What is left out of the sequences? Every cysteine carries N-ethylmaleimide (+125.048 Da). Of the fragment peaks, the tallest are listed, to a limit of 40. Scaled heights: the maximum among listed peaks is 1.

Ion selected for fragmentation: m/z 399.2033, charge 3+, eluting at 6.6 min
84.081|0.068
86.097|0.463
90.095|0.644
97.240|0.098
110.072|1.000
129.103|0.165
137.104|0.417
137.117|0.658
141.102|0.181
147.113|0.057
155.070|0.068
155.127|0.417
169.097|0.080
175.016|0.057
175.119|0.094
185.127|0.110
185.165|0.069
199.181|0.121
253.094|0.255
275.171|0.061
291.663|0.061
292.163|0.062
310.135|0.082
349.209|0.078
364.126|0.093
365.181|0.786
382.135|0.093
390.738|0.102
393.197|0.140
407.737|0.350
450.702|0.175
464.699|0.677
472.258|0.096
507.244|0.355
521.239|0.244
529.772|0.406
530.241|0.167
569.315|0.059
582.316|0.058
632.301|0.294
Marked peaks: 155.127 [y1+ +K[Label:13C(6)15N(2)]], 407.737 [y6++], 472.258 [y7++ +E], 529.772 [y8++ +D], 253.094 [b2+ +HD], 382.135 [b3+ +E], 464.699 [b7++], 521.239 [b8++ +L], 137.117 [y1-H2O+], 364.126 [b3-H2O+], 393.197 [precursor-H2O+++], 86.097 [Imm-L/I], 110.072 [Imm-H]
Best match: HDEHR[Label:13C(6)15N(4)]DQLK[Label:13C(6)15N(2)] (99%)
PTMs: a heavy SILAC label on R5 and a heavy SILAC label on K9 | Molecular formula: C36[13C]12H76N12[15N]6O17 | Cleavages seen: 5 of 8 | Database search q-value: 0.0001 | Protein match: Large subunit GTPase 1 homolog (Ns3, Q9W590) | Taxon: Drosophila melanogaster | Measured neutral mass: 1194.588 Da | Stretches of unproven order: H4-Q7

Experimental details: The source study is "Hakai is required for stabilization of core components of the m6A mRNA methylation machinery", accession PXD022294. The sample under study is from Drosophila melanogaster. Experimental condition: strain: S2R+; material: cells; silac mix: Hakai knockdown (heavy) vs lacZ control knockdown (light), forward. The peptides come from proteins digested with trypsin. Measured on Q Exactive Plus (HCD).